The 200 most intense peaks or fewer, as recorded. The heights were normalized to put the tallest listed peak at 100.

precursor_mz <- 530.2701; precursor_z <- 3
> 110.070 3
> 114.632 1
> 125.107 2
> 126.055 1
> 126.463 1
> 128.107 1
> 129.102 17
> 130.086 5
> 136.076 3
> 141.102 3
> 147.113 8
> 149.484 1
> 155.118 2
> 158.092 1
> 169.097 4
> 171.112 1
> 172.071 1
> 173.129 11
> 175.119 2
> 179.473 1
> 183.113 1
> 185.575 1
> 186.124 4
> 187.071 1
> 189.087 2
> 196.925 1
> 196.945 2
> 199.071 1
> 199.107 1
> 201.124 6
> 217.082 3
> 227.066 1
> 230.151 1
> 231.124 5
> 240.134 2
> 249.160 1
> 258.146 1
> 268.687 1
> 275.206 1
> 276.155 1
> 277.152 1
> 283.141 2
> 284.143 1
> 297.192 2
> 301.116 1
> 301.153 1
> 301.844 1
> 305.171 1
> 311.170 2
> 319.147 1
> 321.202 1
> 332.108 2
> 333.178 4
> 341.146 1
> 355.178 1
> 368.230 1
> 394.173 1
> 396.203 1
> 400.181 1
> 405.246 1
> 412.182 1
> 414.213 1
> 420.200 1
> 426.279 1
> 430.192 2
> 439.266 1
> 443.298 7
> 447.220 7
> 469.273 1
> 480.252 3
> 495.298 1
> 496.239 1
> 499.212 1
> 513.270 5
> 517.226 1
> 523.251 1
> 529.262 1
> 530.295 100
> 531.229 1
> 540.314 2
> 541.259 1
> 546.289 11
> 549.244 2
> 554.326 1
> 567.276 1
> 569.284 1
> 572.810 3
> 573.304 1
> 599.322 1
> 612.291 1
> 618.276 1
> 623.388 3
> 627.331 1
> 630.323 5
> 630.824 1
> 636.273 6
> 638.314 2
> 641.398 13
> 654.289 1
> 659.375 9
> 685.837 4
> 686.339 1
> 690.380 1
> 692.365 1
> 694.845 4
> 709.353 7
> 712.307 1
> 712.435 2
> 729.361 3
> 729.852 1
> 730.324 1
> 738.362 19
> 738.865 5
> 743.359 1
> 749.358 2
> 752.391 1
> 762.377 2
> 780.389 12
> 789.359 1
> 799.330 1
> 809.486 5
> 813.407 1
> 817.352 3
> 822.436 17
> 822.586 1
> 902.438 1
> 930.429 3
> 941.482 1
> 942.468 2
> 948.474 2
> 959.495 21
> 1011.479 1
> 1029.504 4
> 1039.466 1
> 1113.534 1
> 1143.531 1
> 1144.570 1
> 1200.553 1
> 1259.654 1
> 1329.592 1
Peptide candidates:
1. LSEDGKHYIVNGEK, probability 0.99
Molecular formula: C69H109N19O24
Precursor error: -0.5 ppm
Matched intensity: 45%
Backbone bonds with an ion: 12 of 13
Neutral mass: 1587.788 Da
Order taken from the database: G5-K6
Explained peaks: 959.50: y8, 738.36: y13^2, 822.44: y7, 129.10: y1-H2O, 546.29: y5, 173.13: a2, 659.38: y6, 147.11: y1, 447.22: y4, 201.12: b2, 630.32: y11^2, 738.87: y13^2+i, 130.09: y1-NH3, 694.85: y12^2, 333.18: y3, 186.12: int. GK, 685.84: y12-H2O^2, 572.81: y10^2, 930.43: b8, 136.08: immonium Y, 217.08: int. SE, 110.07: immonium H, 729.36: y13-H2O^2, 480.25: y8^2, 942.47: y8-NH3, 189.09: int. SE-CO, 749.36: b7-H2O, 430.19: y4-NH3, 332.11: int. SED, 258.15: y2-H2O, 301.15: int. DGK, 902.44: a8, 276.16: y2, 183.11: b2-H2O, 686.34: y12-H2O^2+i, 941.48: y8-H2O, 301.12: int. NGE, 414.21: int. HYI, 729.85: y13-NH3^2, 630.82: y11^2+i, 199.07: int. SE-H2O, 400.18: int. VNGE, 172.07: int. NG, 187.07: int. GE

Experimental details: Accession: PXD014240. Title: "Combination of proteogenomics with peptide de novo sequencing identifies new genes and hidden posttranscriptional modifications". Taxon: Sordaria macrospora. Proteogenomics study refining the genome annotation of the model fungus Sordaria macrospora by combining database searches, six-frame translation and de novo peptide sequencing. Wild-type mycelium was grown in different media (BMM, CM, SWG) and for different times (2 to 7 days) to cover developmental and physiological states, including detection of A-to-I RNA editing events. Sample details: strain: R19027 (wild type); genotype: wild type; genome: PRJNA391581; material: mycelium; time: 7 days; medium: BMM liquid medium; method: trypsin digestion, pH 8. Protein digestion was performed with trypsin.